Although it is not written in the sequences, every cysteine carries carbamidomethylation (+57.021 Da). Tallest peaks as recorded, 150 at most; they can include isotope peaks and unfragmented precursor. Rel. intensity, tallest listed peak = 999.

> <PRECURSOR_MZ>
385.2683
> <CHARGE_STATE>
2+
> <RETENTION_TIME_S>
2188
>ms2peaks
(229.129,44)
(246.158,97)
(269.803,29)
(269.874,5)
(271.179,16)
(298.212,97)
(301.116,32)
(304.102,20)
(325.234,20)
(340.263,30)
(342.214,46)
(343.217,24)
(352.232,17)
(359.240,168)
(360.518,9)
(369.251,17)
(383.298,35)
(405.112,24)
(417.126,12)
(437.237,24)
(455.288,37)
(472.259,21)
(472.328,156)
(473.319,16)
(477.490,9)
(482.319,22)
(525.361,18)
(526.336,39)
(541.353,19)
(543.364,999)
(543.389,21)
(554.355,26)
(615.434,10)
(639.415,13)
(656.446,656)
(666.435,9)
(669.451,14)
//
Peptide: ILALLAR
Estimated confidence: leaning
Alternatives: LLALLAR (doubtful)
The sequence fits with Ile and with Leu.
Observed mass: 768.522 Da
Peak annotations for the leading candidate:
y5+: 543.364
y6+: 656.446
y3+: 359.240
y4+: 472.328
y2+: 246.158
b3+: 298.212
y3-NH3+: 342.214
y2-NH3+: 229.129
y5-NH3+: 526.336
y3-NH3+ M+1: 343.217
int ALLA: 369.251
y6-NH3+: 639.415

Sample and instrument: The material is from Brucella abortus. The study characterises Mpc, a lipid transport complex with homology to the Mla and Pqi systems, in Brucella abortus, looking at its roles in envelope stress tolerance, macrophage survival and outer membrane vesicle lipid composition. This proteomics dataset is a Strep-tag pull-down of MpcA from a strain carrying chromosomal MpcA-StrepTag, used to identify its interaction partners. Sample details: material: cell lysate; extract: Strep-tag affinity pull-down of MpcA (MagStrep XT beads). The proteins underwent trypsin digestion. Measurements were performed with timsTOF Pro as the instrument.